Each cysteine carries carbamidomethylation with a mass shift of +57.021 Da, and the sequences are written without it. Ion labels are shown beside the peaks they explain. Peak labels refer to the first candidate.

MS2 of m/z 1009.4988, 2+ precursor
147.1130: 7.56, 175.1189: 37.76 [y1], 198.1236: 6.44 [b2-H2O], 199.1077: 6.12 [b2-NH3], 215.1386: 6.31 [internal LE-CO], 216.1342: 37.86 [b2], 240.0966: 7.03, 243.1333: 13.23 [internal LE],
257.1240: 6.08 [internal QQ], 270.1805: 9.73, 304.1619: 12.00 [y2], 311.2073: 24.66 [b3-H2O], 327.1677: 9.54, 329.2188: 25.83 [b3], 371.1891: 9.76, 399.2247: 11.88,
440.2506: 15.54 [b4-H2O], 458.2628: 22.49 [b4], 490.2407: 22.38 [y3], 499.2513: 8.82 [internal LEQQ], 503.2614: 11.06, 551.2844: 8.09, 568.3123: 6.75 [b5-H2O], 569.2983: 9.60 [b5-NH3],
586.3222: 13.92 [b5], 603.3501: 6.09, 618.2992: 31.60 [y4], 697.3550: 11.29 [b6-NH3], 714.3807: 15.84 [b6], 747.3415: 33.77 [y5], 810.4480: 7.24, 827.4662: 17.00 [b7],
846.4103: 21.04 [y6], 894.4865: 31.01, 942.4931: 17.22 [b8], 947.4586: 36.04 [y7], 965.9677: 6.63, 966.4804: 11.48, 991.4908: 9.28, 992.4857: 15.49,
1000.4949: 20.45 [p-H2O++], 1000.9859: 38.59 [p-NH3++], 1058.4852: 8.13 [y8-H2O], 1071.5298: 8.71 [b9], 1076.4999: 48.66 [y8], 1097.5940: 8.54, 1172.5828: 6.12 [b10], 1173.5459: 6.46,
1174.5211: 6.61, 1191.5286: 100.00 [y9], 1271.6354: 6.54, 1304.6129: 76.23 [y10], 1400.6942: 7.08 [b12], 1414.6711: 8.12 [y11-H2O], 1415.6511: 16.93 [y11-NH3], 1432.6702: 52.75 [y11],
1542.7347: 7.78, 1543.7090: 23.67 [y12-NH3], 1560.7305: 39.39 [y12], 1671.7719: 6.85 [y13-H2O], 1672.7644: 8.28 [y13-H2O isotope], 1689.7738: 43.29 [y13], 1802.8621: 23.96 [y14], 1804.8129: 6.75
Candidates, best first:
- SKLEQQIDETVEQWER [very high]
Elemental formula: C86H136N24O32 | Monoisotopic mass: 2016.9752 Da | Error: +3.9 ppm | Intensity explained: 83% | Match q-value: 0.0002

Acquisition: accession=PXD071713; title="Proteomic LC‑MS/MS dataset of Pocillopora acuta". This one is from Pocillopora acuta. The proteins had been digested by trypsin. Spectra were recorded on Q Exactive HF using HCD fragmentation.